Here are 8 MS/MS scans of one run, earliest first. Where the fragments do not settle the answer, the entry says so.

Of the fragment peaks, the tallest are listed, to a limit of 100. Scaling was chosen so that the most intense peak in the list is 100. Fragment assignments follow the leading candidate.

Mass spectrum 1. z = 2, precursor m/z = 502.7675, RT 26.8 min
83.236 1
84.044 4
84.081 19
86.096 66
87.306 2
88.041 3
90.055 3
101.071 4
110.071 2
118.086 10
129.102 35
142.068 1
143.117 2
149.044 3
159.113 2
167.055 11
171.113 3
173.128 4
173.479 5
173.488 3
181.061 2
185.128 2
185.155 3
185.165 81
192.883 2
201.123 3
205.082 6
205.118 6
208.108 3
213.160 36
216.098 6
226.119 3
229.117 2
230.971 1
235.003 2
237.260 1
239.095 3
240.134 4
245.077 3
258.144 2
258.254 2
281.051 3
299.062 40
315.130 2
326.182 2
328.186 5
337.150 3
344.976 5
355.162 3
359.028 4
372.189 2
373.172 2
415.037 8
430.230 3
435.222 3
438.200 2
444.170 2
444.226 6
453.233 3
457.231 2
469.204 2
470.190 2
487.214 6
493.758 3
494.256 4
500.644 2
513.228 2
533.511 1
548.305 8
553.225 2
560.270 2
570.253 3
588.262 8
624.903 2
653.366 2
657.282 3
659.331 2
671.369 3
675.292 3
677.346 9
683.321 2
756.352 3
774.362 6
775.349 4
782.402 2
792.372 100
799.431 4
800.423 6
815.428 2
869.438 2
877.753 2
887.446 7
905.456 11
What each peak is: 118.086 y(1) +V, 205.118 y(2) +S, 548.305 y(5) +KNT, 677.346 y(6) +E, 792.372 y(7) +D, 905.456 y(8) +I, 453.233 y(8)^2, 213.160 b(2) +VI, 328.186 b(3) +D, 457.231 b(4) +E, 887.446 b(8), 444.226 b(8)^2, 659.331 y(6)-H2O, 774.362 y(7)-H2O, 775.349 y(7)-NH3, 782.402 b(7)-H2O, 869.438 b(8)-H2O, 435.222 b(8)-H2O^2, 185.165 a(2), 493.758 precursor-H2O^2, 494.256 precursor-NH3^2, 201.123 internal ID-CO, 216.098 internal NT, 229.117 internal ID, 240.134 internal EK-H2O, 245.077 internal DE, 258.144 internal EK, 355.162 internal DEK-H2O, 372.189 internal EKN, 373.172 internal DEK, 487.214 internal DEKN, 84.044 immonium E-H2O, 84.081 immonium K-NH3, 86.096 immonium L/I
Sequence: VIDEKNTSV (0.99)
Modified residues: none
Matched intensity: 64%
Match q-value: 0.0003
Protein match: Protein disulfide-isomerase TMX3 (TMX3, Q96JJ7)
Species: Homo sapiens

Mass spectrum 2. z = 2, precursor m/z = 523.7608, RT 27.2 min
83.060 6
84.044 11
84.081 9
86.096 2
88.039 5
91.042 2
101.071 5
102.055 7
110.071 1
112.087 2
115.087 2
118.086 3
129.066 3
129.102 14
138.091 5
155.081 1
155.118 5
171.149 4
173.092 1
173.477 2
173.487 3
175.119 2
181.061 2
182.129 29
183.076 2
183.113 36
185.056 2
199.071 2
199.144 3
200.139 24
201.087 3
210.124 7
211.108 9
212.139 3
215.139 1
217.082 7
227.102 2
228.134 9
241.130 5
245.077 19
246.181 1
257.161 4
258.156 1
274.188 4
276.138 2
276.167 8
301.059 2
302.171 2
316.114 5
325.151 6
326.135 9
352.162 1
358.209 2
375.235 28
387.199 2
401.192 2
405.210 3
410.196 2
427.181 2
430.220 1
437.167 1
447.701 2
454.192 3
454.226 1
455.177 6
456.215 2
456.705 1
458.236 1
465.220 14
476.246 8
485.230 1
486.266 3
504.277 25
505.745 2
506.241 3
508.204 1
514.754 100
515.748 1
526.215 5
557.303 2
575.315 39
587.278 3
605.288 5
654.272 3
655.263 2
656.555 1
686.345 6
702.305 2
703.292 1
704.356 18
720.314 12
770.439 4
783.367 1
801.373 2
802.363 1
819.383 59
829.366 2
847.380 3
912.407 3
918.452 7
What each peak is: 118.086 y(1) +V, 274.188 y(2) +R, 375.235 y(3) +T, 504.277 y(4) +E, 575.315 y(5) +A, 704.356 y(6) +E, 819.383 y(7) +D, 410.196 y(7)^2, 918.452 y(8) +V, 228.134 b(2) +QV, 465.220 b(8)^2, 257.161 y(2)-NH3, 358.209 y(3)-NH3, 486.266 y(4)-H2O, 557.303 y(5)-H2O, 686.345 y(6)-H2O, 801.373 y(7)-H2O, 802.363 y(7)-NH3, 401.192 y(7)-H2O^2, 210.124 b(2)-H2O, 211.108 b(2)-NH3, 325.151 b(3)-H2O, 326.135 b(3)-NH3, 454.192 b(4)-H2O, 455.177 b(4)-NH3, 526.215 b(5)-NH3, 654.272 b(6)-H2O, 655.263 b(6)-NH3, 912.407 b(8)-NH3, 456.215 b(8)-H2O^2, 456.705 b(8)-NH3^2, 101.071 a(1), 200.139 a(2), 514.754 precursor-H2O^2, 173.092 internal EA-CO, 183.076 internal EA-H2O, 201.087 internal EA, 217.082 internal DE-CO, 245.077 internal DE, 258.156 internal TR, 316.114 internal DEA, 387.199 internal ETR, 458.236 internal AETR, 84.044 immonium E-H2O, 88.039 immonium D, 102.055 immonium E, 112.087 immonium R-NH3
Sequence: QVDEAETRV (0.99)
Modified residues: none
Matched intensity: 68%
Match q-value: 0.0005
Protein match: Something about silencing protein 10 (UTP3, Q9NQZ2)
Species: Homo sapiens

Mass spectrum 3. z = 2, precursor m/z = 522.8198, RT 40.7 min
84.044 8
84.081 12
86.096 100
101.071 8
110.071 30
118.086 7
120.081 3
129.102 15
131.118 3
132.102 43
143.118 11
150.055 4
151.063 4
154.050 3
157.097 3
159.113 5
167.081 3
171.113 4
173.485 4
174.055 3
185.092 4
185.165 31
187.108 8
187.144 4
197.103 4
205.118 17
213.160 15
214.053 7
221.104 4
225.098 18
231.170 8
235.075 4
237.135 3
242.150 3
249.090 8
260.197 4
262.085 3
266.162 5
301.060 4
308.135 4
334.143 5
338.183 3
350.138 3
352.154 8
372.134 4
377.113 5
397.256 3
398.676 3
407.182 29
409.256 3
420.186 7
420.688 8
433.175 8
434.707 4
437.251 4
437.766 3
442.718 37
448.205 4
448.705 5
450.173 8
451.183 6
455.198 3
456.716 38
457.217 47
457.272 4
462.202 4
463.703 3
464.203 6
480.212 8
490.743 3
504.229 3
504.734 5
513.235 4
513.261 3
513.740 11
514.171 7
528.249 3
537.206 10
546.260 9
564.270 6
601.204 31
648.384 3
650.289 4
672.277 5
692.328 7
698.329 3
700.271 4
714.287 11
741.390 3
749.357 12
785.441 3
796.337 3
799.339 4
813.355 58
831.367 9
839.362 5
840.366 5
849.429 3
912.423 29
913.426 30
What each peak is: 132.102 y(1) +I, 260.197 y(2) +K, 397.256 y(3) +H, 437.766 y(7)^2, 171.113 b(2) +GL, 648.384 b(6), 785.441 b(7) +H, 457.272 b(8)^2 +K, 143.118 a(2), 84.044 immonium Q-NH3, 84.081 immonium K-NH3, 86.096 immonium L/I, 101.071 immonium Q, 110.071 immonium H
Sequence: GLLQHVHKI (0.80); something unlisted (0.20)

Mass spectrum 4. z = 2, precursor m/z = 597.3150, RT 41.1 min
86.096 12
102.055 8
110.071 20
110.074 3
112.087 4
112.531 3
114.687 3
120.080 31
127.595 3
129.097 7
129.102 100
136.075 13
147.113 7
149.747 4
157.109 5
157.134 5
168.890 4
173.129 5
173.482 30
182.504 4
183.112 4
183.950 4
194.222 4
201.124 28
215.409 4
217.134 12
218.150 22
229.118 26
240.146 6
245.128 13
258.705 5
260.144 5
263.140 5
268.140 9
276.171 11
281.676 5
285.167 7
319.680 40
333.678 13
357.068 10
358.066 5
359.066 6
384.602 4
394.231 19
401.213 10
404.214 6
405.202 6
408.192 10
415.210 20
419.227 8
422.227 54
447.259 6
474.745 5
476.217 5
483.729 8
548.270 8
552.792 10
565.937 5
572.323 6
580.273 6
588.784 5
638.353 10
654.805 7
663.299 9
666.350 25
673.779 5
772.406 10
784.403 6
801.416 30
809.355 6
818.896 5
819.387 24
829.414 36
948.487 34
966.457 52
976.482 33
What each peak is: 218.150 y(2) +KA, 772.406 y(6), 285.167 b(2) +RQ, 422.227 b(3) +H, 260.144 b(4)^2 +P, 666.350 b(5) +F, 333.678 b(5)^2, 829.414 b(6) +Y, 415.210 b(6)^2, 976.482 b(7) +F, 552.792 b(8)^2 +K, 201.124 y(2)-NH3, 268.140 b(2)-NH3, 404.214 b(3)-H2O, 405.202 b(3)-NH3, 394.231 a(3), 638.353 a(5), 801.416 a(6), 948.487 a(7), 408.192 internal PFY, 110.071 immonium H, 112.087 immonium R-NH3, 120.080 immonium F, 136.075 immonium Y
Sequence: RQHPFYFKA (0.99)
Modified residues: none
Matched intensity: 45%
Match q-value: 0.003
Protein match: N-alpha-acetyltransferase 15, NatA auxiliary subunit (NAA15, Q9BXJ9)
Species: Homo sapiens

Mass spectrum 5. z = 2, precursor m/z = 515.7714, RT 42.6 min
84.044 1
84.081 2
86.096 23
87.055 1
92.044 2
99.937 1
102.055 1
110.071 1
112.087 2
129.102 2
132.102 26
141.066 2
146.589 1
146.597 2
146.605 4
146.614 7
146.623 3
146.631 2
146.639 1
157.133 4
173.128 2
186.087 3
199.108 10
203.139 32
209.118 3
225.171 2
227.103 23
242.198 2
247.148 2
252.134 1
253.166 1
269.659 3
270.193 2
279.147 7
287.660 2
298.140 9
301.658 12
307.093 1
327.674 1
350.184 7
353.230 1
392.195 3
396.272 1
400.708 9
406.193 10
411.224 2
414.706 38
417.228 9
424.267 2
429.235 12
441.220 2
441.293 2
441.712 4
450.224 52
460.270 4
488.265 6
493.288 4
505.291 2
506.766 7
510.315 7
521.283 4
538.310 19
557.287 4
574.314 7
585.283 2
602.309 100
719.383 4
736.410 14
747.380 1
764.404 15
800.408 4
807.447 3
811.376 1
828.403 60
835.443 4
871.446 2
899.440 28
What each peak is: 132.102 y(1) +L, 203.139 y(2) +A, 429.235 y(4) +PE, 270.193 b(2) +RL, 417.228 b(3) +M[+15.9949], 488.265 b(4) +A, 602.309 b(5) +N, 301.658 b(5)^2, 350.184 b(6)^2 +P, 828.403 b(7) +E, 414.706 b(7)^2, 899.440 b(8) +A, 450.224 b(8)^2, 411.224 y(4)-H2O, 253.166 b(2)-NH3, 353.230 b(3)-CH4SO, 424.267 b(4)-CH4SO, 538.310 b(5)-CH4SO, 585.283 b(5)-NH3, 764.404 b(7)-CH4SO, 811.376 b(7)-NH3, 406.193 b(7)-NH3^2, 835.443 b(8)-CH4SO, 441.220 b(8)-H2O^2, 441.712 b(8)-NH3^2, 242.198 a(2), 460.270 a(4), 574.314 a(5), 800.408 a(7), 871.446 a(8), 506.766 precursor-H2O^2, 186.087 internal AN, 199.108 internal PE-CO, 227.103 internal PE, 298.140 internal PEA, 84.044 immonium E-H2O, 86.096 immonium L/I, 87.055 immonium N, 102.055 immonium E, 112.087 immonium R-NH3
Sequence: RLM[+15.9949]ANPEAL (0.99)
Modified residues: oxidation on M3
Matched intensity: 82%
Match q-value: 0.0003
Protein match: Guanylate-binding protein 1 (GBP1, P32455)
Species: Homo sapiens

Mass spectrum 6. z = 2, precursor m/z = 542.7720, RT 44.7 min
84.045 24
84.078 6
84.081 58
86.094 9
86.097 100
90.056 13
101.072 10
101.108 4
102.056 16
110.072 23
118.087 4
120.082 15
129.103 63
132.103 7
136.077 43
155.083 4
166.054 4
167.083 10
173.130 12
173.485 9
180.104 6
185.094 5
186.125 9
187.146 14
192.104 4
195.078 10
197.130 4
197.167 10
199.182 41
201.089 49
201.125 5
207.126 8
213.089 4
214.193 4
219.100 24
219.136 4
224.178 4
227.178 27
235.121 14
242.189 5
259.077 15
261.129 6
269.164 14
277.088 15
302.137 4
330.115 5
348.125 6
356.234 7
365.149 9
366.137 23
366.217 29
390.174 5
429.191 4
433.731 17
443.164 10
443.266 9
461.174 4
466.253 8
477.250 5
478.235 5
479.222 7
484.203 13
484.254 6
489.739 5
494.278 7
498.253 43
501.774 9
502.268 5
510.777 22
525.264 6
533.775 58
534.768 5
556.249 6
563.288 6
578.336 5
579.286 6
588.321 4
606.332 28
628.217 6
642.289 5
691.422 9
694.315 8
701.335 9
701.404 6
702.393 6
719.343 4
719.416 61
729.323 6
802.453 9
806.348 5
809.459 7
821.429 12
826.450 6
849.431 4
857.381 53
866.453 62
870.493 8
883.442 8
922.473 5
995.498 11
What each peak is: 90.056 y(1) +A, 219.100 y(2) +E, 366.137 y(3) +M[+15.9949], 479.222 y(4) +L, 642.289 y(5) +Y, 729.323 y(6) +S, 242.189 b(2) +KI, 356.234 b(3) +N, 443.266 b(4) +S, 606.332 b(5) +Y, 719.416 b(6) +L, 866.453 b(7) +M[+15.9949], 433.731 b(7)^2, 995.498 b(8) +E, 498.253 b(8)^2, 201.089 y(2)-H2O, 302.137 y(3)-CH4SO, 348.125 y(3)-H2O, 224.178 b(2)-H2O, 588.321 b(5)-H2O, 701.404 b(6)-H2O, 702.393 b(6)-NH3, 802.453 b(7)-CH4SO, 849.431 b(7)-NH3, 489.739 b(8)-NH3^2, 101.108 a(1), 214.193 a(2), 578.336 a(5), 691.422 a(6), 510.777 precursor-CH4SO^2, 533.775 precursor-H2O^2, 259.077 internal M[+15.9949]E-H2O, 261.129 internal LM[+15.9949], 277.088 internal M[+15.9949]E, 365.149 internal NSY, 390.174 internal LM[+15.9949]E, 478.235 internal INSY, 84.045 immonium E-H2O, 84.081 immonium K-NH3, 86.097 immonium L/I, 102.056 immonium E, 136.077 immonium Y
Sequence: KINSYLM[+15.9949]EA (0.99)
Modified residues: oxidation on M7
Matched intensity: 57%
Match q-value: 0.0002
Protein match: Nesprin-1 (SYNE1, Q8NF91)
Species: Homo sapiens

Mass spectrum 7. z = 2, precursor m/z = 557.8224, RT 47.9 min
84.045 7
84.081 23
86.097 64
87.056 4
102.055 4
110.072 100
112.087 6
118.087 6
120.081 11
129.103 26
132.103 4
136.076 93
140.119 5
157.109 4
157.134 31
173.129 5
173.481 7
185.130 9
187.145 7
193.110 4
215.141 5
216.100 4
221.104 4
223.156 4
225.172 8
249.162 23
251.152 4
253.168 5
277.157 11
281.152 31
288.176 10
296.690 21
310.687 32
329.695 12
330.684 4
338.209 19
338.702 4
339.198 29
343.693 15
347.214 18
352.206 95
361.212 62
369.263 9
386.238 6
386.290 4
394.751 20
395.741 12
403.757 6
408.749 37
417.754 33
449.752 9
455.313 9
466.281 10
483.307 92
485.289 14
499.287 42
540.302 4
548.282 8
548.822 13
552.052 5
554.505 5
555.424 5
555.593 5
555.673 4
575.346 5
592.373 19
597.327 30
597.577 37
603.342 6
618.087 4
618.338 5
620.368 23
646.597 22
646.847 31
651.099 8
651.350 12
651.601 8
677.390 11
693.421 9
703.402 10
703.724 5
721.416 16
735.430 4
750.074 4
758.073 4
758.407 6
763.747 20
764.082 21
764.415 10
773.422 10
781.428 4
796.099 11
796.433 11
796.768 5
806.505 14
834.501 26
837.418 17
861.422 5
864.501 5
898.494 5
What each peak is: 118.087 y(1) +V, 281.152 y(2) +Y, 369.263 b(3) +RLV, 483.307 b(4) +N, 620.368 b(5) +H, 310.687 b(5)^2, 721.416 b(6) +T, 361.212 b(6)^2, 834.501 b(7) +L, 417.754 b(7)^2, 499.287 b(8)^2 +Y, 253.168 b(2)-NH3, 466.281 b(4)-NH3, 603.342 b(5)-NH3, 703.402 b(6)-H2O, 352.206 b(6)-H2O^2, 408.749 b(7)-H2O^2, 455.313 a(4), 592.373 a(5), 693.421 a(6), 806.505 a(7), 548.822 precursor-H2O^2, 187.145 internal TL-CO, 215.141 internal TL, 249.162 internal LY-CO, 277.157 internal LY, 86.097 immonium L/I, 87.056 immonium N, 110.072 immonium H, 112.087 immonium R-NH3, 136.076 immonium Y
Sequence: RLVNHTLYV (0.99)
Modified residues: none
Matched intensity: 56%
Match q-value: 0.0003
Protein match: Bifunctional coenzyme A synthase (COASY, Q13057)
Species: Homo sapiens

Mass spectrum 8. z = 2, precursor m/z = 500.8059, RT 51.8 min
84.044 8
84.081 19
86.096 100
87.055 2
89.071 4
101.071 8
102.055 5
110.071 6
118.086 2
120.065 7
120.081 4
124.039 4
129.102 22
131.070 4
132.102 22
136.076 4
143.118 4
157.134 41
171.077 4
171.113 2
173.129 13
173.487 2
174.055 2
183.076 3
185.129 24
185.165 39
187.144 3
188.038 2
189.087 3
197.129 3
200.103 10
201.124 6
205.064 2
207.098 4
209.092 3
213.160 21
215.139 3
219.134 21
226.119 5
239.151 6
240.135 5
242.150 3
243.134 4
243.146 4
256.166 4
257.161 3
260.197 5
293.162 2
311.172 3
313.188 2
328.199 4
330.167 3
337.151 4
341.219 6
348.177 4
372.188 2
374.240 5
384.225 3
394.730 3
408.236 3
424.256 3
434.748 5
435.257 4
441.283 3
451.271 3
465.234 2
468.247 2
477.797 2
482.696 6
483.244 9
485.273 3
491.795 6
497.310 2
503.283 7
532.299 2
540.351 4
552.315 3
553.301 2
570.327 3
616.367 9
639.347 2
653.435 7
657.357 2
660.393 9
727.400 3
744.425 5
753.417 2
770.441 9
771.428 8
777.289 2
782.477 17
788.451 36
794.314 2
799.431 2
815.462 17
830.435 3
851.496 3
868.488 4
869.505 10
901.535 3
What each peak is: 132.102 y(1) +I, 219.134 y(2) +S, 348.177 y(3) +E, 532.299 y(5) +AL, 660.393 y(6) +K, 788.451 y(7) +Q, 394.730 y(7)^2, 901.535 y(8) +I, 451.271 y(8)^2, 213.160 b(2) +VI, 341.219 b(3) +Q, 540.351 b(5) +KA, 653.435 b(6) +L, 782.477 b(7) +E, 869.505 b(8) +S, 435.257 b(8)^2, 201.124 y(2)-H2O, 330.167 y(3)-H2O, 770.441 y(7)-H2O, 771.428 y(7)-NH3, 851.496 b(8)-H2O, 185.165 a(2), 157.134 internal AL-CO, 185.129 internal AL, 215.139 internal LE-CO, 242.150 internal IQ, 243.134 internal LE, 257.161 internal QK, 328.199 internal QKA, 441.283 internal IQKA, 84.044 immonium E-H2O, 84.081 immonium K-NH3, 86.096 immonium L/I, 101.071 immonium Q, 102.055 immonium E
Sequence: VIQKALESI (0.99)
Modified residues: none
Matched intensity: 62%
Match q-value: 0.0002
Protein match: Pumilio homolog 2 (PUM2, Q8TB72)
Species: Homo sapiens

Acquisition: The sample derives from Homo sapiens. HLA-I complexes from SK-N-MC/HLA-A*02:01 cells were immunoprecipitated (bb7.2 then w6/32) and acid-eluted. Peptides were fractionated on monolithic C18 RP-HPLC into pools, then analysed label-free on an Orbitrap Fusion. These are peptides measured without any protease digest. The instrument was Orbitrap Fusion, and the fragmentation method was HCD.